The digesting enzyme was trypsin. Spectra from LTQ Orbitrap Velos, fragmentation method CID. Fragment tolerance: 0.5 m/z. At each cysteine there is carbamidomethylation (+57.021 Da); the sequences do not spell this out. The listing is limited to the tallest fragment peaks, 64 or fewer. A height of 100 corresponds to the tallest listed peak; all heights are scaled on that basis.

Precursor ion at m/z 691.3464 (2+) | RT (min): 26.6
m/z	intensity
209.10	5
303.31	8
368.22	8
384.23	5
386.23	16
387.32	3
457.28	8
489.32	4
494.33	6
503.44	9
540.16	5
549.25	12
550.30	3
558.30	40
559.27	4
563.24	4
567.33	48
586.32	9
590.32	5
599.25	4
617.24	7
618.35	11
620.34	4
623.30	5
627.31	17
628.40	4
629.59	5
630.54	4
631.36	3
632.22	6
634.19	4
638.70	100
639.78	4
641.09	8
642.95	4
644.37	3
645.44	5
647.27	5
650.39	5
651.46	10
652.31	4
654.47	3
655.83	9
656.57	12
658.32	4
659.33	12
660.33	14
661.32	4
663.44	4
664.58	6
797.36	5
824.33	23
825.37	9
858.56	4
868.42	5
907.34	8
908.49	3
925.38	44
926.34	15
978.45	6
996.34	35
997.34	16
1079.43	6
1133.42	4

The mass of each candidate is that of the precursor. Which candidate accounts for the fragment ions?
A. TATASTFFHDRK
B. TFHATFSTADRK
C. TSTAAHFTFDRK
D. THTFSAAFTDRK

B: TFHATFSTADRK.

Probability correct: 0.99
Marked peaks:
303.31: y2
368.22: b3-H2O
386.23: b3
387.32: b3 13C
457.28: b4
489.32: y4
558.30: b5
559.27: b5 13C
567.33: y10++
590.32: y5
618.35: b11++
641.09: y11++
659.33: y6-H2O
660.33: y6-NH3
661.32: y6-NH3 13C
824.33: y7
825.37: y7 13C
925.38: y8
926.34: y8 13C
978.45: y9-H2O
996.34: y9
997.34: y9 13C
1079.43: b10